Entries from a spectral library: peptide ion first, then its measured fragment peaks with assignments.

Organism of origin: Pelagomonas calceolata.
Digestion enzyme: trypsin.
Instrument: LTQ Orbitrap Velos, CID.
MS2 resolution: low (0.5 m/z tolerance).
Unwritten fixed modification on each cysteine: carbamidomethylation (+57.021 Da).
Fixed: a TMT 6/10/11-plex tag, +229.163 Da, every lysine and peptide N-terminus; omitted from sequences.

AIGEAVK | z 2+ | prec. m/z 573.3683
> [188.3 7.8]
> [230.1 60.2]
> [248.1 21.0]
> [273.1 21.5]
> [287.2 8.1]
> [301.2 48.6] = b1
> [302.2 8.3]
> [358.3 15.9] = y1-H2O
> [376.3 60.7] = y1
> [377.3 11.9] = y1 isotope
> [386.4 13.7] = a2
> [414.3 28.1] = b2
> [471.3 32.6] = b3
> [472.3 14.6]
> [473.3 12.1]
> [475.4 26.2] = y2
> [504.8 9.6]
> [505.5 10.1]
> [520.2 15.1]
> [527.3 10.2]
> [535.1 33.4]
> [540.7 38.4]
> [541.5 21.3]
> [542.4 23.9]
> [543.4 15.5]
> [546.4 38.0] = y3
> [547.5 21.7]
> [587.5 8.8]
> [600.3 39.1] = b4
> [601.5 7.7]
> [604.4 12.1]
> [605.5 34.2]
> [643.8 24.6]
> [661.0 7.8]
> [671.4 30.1] = b5
> [672.5 10.9] = b5 isotope
> [674.4 11.0]
> [675.6 28.4] = y4
> [676.5 9.5] = y4 isotope
> [679.9 13.1]
> [680.6 100.0]
> [694.2 8.0]
> [704.8 14.7]
> [709.9 10.5]
> [710.8 31.3]
> [732.5 61.0] = y5
> [733.6 19.3] = y5 isotope
> [742.8 7.6]
> [770.5 31.7] = b6
> [771.4 20.4] = b6 isotope
> [779.8 22.3]
> [780.8 14.1]
> [781.6 8.5]
> [788.6 12.6]
> [845.6 31.9] = y6
> [846.7 12.6] = y6 isotope
> [916.6 20.2]
> [917.8 9.6]
> [987.8 31.0]
> [988.6 66.3]
> [989.6 51.1]
> [990.8 31.0]
> [991.6 30.0]
> [992.6 12.2]
Conf.: 99%